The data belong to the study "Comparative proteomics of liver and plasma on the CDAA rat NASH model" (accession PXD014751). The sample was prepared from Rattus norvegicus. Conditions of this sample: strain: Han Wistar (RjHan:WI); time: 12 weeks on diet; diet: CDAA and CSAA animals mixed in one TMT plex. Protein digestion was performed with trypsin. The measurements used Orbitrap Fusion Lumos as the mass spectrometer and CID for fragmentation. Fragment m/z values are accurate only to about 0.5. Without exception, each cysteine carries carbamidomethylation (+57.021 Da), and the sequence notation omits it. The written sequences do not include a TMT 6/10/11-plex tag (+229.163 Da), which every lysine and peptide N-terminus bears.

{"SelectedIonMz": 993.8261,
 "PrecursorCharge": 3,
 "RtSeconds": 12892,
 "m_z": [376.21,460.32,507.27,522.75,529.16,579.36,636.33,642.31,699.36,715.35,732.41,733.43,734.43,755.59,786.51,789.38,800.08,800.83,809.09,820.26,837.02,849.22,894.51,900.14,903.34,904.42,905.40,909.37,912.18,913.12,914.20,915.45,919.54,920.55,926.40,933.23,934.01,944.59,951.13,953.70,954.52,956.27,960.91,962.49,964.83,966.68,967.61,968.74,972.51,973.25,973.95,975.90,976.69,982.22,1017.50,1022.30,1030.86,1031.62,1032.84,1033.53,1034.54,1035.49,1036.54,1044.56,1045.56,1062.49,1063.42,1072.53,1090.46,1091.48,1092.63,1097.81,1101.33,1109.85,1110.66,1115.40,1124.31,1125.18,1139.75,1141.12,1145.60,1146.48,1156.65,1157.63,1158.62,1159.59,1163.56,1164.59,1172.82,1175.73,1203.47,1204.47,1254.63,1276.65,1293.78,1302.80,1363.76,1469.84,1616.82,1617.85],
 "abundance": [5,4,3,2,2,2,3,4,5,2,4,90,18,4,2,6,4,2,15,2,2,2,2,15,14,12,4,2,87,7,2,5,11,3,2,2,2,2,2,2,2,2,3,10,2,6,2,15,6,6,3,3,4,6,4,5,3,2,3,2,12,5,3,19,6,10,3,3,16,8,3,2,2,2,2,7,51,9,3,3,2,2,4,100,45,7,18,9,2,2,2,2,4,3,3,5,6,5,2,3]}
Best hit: GLGLESEELPSQM[Oxidation]SIEDWPEMK
Estimated probability: 0.99
Could also be: none close
Theoretical neutral mass: 2978.4659 Da | Mass error: -3.2 ppm | Taxon: Rattus norvegicus | Observed mass: 2978.456 Da
Fragment annotation: {"y1": 376.21, "y2": 507.27, "y3": 636.33, "y4": 733.43, "y5": 919.54, "y5^2": 460.32, "y6": 1034.54, "y7": 1163.56, "y8": 1276.65, "y9": 1363.76, "y13^2": 912.18, "y14^2": 968.74, "y17^2": 1141.12, "b5": 699.36, "b6": 786.51, "b7": 915.45, "b8": 1044.56, "b9": 1157.63, "b10": 1254.63, "b12": 1469.84, "b13": 1616.82, "b13^2": 809.09, "b18^2": 1124.31, "y6-17": 1017.50, "y7-18": 1145.60, "b15-18^2": 900.14, "y13-17^2 or y13-18^2": 903.34, "y4 M+1": 734.43, "y5 M+1": 920.55, "y6 M+1": 1035.49, "b8 M+1": 1045.56, "b9 M+1": 1158.62, "y7 M+1": 1164.59, "b13 M+1": 1617.85}